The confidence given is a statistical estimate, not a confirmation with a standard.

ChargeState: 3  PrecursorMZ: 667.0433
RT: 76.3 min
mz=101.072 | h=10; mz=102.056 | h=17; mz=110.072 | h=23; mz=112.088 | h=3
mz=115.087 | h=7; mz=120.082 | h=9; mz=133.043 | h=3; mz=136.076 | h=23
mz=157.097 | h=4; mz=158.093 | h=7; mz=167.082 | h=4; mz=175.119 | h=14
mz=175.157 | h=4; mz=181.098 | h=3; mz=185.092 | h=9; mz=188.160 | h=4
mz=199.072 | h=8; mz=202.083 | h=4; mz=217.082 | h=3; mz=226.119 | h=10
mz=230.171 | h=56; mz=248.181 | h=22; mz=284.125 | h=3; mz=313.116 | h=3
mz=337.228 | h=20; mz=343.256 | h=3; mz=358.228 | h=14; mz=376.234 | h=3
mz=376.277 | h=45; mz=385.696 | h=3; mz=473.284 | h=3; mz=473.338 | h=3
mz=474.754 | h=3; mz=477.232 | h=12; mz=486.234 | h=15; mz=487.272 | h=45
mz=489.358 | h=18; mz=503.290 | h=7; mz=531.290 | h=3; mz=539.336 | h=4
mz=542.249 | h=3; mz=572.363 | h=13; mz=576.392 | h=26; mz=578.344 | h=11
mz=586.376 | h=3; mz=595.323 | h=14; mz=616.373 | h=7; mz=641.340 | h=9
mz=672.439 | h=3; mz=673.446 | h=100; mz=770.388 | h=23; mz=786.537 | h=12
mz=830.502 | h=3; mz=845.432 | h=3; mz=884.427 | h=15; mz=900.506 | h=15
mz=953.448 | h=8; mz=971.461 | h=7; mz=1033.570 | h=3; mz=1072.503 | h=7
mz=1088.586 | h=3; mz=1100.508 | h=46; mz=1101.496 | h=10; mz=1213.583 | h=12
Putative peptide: (tmt)-QEPGENSEILPSLK(tmt)
Confidence in the match: secure
Chemical formula: C82[13C]8H149N19[15N]2O29
Theoretical neutral mass: 1998.1039 Da
Intensity explained: 64%
Taxon: Felis catus
Order not shown by the fragments: P3-G4
Peaks accounted for: 101.072 imm. Q, 102.056 imm. E, 157.097 int(PS-CO), 167.082 int(PS-H2O), 185.092 int(PS), 199.072 int(SE-H2O), 202.083 int(NS), 217.082 int(SE), 230.171 intact tag, 284.125 int(EPG), 337.228 y4^2, 358.228 b1, 376.277 y1, 487.272 b2, 489.358 y2, 576.392 y3, 641.340 b4, 673.446 y4, 770.388 b5, 786.537 y5, 884.427 b6, 953.448 b7-H2O, 971.461 b7, 1100.508 b8, 1213.583 b9

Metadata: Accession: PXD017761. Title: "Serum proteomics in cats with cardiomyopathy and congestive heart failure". organism=Felis catus. Sample details: material: serum. Digestion of the proteins employed trypsin. MS/MS acquired on Q Exactive.